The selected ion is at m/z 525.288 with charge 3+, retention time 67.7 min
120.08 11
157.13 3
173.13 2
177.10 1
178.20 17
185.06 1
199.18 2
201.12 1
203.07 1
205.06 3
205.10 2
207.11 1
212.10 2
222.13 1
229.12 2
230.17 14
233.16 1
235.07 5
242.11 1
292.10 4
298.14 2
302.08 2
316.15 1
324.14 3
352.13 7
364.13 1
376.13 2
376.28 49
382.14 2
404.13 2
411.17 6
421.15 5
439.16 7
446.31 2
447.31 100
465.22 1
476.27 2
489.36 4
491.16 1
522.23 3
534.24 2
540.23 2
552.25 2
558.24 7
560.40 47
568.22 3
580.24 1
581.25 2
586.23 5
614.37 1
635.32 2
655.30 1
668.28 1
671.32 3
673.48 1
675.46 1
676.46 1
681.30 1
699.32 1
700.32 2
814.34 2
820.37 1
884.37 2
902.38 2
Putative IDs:
1) FSM[Oxidation]GFIDSIIAK[TMT6plex], near certain
PTMs: oxidation on M3 and a TMT 6/10/11-plex tag on K12
Theoretical neutral mass: 1572.8425 Da
Share of listed intensity explained: 82%
Cleavages seen: 9 of 11
Protein's organism: Mus musculus
Neutral mass: 1572.842 Da
Peak labels:
y1: 376.28
y2: 447.31
y3: 560.40
y4: 673.48
b3: 382.14
b4: 439.16
b5: 586.23
b6: 699.32
b7: 814.34
b3-H2O: 364.13
b4-H2O: 421.15
b5-CH4SO: 522.23
b5-H2O: 568.22
b6-CH4SO: 635.32
b6-H2O: 681.30
a2: 207.11
a4: 411.17
a5: 558.24
a6: 671.32
int SI-CO: 173.13
int GF-CO: 177.10
int DS-H2O: 185.06
int SI: 201.12
int DS: 203.07
int M[Oxidation]G: 205.06
int GF: 205.10
int ID: 229.12
int SM[Oxidation]: 235.07
int SM[Oxidation]G: 292.10
int IDS-H2O: 298.14
int IDS: 316.15
int M[Oxidation]GF: 352.13
int M[Oxidation]GFI: 465.22
Imm-F: 120.08
tag ion: 230.17

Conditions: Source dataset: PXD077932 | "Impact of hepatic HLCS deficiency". The biological source of the sample is Mus musculus. Recorded for this sample: run type: fraction series; material: liver; genotype: Hlcs floxed; time: 24 h fasted; tmt mix: eGFP-injected control and iCre-injected Hlcs liver knockout; fraction: 9. Proteins were digested with trypsin. Fragment spectra were generated by HCD and measured on Orbitrap Fusion Lumos.